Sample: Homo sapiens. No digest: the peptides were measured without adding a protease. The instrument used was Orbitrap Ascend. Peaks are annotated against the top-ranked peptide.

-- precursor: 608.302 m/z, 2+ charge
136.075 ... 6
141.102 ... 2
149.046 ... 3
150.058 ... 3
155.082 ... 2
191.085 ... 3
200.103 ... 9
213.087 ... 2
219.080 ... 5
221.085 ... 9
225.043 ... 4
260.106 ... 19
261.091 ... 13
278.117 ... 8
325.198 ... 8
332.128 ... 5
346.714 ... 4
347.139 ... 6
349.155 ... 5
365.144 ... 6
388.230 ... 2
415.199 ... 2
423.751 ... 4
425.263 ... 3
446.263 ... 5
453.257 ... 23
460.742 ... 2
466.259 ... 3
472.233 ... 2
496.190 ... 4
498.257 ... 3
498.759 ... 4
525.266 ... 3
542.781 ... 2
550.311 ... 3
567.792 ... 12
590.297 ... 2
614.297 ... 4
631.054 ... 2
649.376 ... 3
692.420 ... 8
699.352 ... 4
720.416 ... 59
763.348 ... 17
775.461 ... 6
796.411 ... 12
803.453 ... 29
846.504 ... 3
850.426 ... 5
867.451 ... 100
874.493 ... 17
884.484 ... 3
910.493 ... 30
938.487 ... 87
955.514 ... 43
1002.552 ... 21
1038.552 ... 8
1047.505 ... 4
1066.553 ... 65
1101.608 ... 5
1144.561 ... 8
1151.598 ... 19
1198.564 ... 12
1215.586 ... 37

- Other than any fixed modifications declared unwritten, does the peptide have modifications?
  Yes, it carries oxidation on M8.

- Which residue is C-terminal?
  Methionine, symbol M.

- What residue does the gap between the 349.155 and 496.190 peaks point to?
  Here the gap is 147.035, a match for methionine (M) with oxidation with its residue mass of 147.035.

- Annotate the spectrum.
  {"141.102": "a2", "150.058": "y1", "155.082": "int(PG)", "191.085": "int(M(ox)A-CO)", "200.103": "int(AQ)", "219.080": "int(M(ox)A)", "260.106": "y2-H2O", "261.091": "y2-NH3", "278.117": "y2", "325.198": "b3", "332.128": "y3-NH3", "347.139": "int(M(ox)AQ)", "349.155": "y3", "415.199": "int(PGLM(ox))", "425.263": "a4", "453.257": "b4", "460.742": "b9-H2O²⁺", "496.190": "y4", "525.266": "b10-NH3²⁺", "550.311": "b5", "614.297": "int(PGLM(ox)AQ)", "649.376": "int(PRQPGL)", "692.420": "a7", "699.352": "y7-CH4SO", "720.416": "b7", "763.348": "y7", "803.453": "b8-CH4SO", "850.426": "b8-NH3", "867.451": "b8", "874.493": "b9-CH4SO", "910.493": "a9", "938.487": "b9", "1002.552": "b10-CH4SO", "1038.552": "a10", "1047.505": "y9", "1066.553": "b10", "1144.561": "y10"}

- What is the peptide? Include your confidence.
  {"APRQPGLM(ox)AQM": "99%"}